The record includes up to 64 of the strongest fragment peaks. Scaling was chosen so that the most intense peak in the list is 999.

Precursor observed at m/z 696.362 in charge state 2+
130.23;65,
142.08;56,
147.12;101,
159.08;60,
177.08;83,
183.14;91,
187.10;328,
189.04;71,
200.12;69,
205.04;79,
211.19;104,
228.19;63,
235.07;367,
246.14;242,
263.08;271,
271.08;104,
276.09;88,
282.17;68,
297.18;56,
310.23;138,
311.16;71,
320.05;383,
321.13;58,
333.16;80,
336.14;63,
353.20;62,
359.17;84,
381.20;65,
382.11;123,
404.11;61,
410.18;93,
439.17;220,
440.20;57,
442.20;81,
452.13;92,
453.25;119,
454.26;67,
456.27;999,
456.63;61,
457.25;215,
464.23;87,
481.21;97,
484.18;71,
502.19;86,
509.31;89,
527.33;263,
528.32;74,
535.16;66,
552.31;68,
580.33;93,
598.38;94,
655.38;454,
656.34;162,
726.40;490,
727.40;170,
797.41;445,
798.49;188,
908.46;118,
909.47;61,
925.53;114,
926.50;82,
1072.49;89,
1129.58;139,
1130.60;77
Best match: MMGFQAAGAAPIVK
Confidence: near certain, 99%
Theoretical neutral mass: 1390.7101 Da | Intensity explained: 64% | Cleavages seen: 12 of 13 | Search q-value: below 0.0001 | Taxon: Trichodesmium erythraeum
Assigned peaks:
mz,ion
147.12,y1+
228.19,y2-H2O+
235.07,a2+
246.14,y2+
263.08,b2+
320.05,b3+
359.17,y3+
439.17,a4+
456.27,y4+
509.31,y5-H2O+
527.33,y5+
528.32,y5+ 13C
580.33,y6-H2O+
598.38,y6+
655.38,y7+
656.34,y7+ 13C
726.40,y8+
727.40,y8+ 13C
797.41,y9+
798.49,y9+ 13C
908.46,y10-NH3+
909.47,y10-NH3+ 13C
925.53,y10+
926.50,y10+ 13C
1072.49,y11+
1129.58,y12+
1130.60,y12+ 13C

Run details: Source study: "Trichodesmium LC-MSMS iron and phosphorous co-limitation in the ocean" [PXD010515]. This one is from Trichodesmium erythraeum IMS101. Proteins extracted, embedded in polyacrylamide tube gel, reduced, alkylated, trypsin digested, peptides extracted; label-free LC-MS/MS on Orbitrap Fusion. The proteins were cleaved with trypsin. MS/MS acquired on Orbitrap Fusion. Fragments were measured at unit resolution, so match them within 0.5 m/z.